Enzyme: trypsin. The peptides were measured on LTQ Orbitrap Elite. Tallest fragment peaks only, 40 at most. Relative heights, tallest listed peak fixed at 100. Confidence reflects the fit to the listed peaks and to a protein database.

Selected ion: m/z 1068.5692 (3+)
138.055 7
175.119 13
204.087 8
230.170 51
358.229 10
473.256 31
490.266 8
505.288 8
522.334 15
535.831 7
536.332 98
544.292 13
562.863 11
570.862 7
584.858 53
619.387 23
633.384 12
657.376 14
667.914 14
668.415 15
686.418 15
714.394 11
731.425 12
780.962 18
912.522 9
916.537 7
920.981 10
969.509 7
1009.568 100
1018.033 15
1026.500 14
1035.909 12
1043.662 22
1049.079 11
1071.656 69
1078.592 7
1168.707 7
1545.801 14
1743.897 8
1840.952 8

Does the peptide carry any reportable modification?
Yes; a TMT 6/10/11-plex tag on the N-terminus, a TMT 6/10/11-plex tag on K6 and phosphorylation on S17.

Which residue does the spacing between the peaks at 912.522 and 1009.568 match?
For a gap of 97.046, the match is proline (P), with residue mass 97.053.

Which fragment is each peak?
175.119 (y1+) | 686.418 (y6+) | 912.522 (y8+) | 1009.568 (y9+) | 505.288 (y9++) | 358.229 (b1+) | 473.256 (b2+) | 544.292 (b3+) | 657.376 (b4+) | 714.394 (b5+) | 1071.656 (b6+) | 536.332 (b6++) | 1168.707 (b7+) | 584.858 (b7++) | 633.384 (b8++) | 780.962 (b11++) | 668.415 (y6-H2O+) | 1078.592 (y10-H3PO4+) | 1545.801 (y15-H3PO4+) | 1743.897 (y17-H3PO4+) | 1840.952 (y18-H3PO4+) | 920.981 (y18-H3PO4++) | 969.509 (y19-H3PO4++) | 1018.033 (y20-H3PO4++) | 1049.079 (b17-H3PO4++) | 1043.662 (a6+) | 1035.909 (precursor-H3PO4+++) | 490.266 (PPPPT internal) | 230.170 (whole tag)

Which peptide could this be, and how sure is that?
[+229.1629]-QDAIGK[+229.1629]PPPPTPAGNQS[+79.9663]PPETPVLTR
Certainty: very strong, 99%